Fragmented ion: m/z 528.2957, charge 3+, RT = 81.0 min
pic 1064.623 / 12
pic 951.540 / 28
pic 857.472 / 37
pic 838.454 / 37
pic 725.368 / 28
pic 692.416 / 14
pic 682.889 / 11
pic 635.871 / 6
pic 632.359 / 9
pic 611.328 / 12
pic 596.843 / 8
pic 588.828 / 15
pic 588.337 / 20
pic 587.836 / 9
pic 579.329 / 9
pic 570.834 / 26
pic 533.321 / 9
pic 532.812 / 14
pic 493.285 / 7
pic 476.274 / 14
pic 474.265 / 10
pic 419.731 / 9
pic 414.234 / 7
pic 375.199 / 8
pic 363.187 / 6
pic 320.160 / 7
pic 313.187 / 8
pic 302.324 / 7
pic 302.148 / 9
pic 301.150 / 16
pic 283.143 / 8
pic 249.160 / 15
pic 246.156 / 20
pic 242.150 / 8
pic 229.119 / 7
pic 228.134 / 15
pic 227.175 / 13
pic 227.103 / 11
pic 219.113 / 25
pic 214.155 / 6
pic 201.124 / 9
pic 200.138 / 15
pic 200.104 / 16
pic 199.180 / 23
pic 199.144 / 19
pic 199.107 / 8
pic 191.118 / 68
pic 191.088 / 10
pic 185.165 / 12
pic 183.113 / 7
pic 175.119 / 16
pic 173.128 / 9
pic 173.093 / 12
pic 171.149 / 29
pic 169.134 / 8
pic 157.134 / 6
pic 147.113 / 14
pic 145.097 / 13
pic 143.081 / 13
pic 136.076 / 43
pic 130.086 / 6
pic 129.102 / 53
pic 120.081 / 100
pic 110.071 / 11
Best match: AFTAQIIINHVEAR
Probability: 99%
Modified residues: none
Monoisotopic mass: 1581.8627 Da
Error: +1.6 ppm
Neutral mass: 1581.865 Da
Order not fixed by the main ion series: A1-F2
Fragment matches: 110.071 H immonium | 120.081 F immonium | 145.097 int(TA-28) | 173.093 int(TA) | 175.119 y1 | 191.118 a2 | 199.180 int(II-28) | 200.104 int(AQ) | 200.138 int(IN-28) | 201.124 int(VE-28) | 214.155 int(QI-28) | 219.113 b2 | 227.175 int(II) | 228.134 int(IN) | 229.119 int(VE) | 242.150 int(QI) | 246.156 y2 | 283.143 int(TAQ-18) | 301.150 int(TAQ) | 302.148 b3-18 | 313.187 int(AQI) | 320.160 b3 | 363.187 y6^2+ | 375.199 y3 | 414.234 int(TAQI) | 419.731 y7^2+ | 474.265 y4 | 476.274 y8^2+ | 532.812 y9^2+ | 587.836 y10-18^2+ | 588.337 y10-17^2+ | 596.843 y10^2+ | 611.328 y5 | 632.359 y11^2+ | 682.889 y12^2+ | 725.368 y6 | 838.454 y7 | 951.540 y8 | 1064.623 y9

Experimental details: The digestion used trypsin.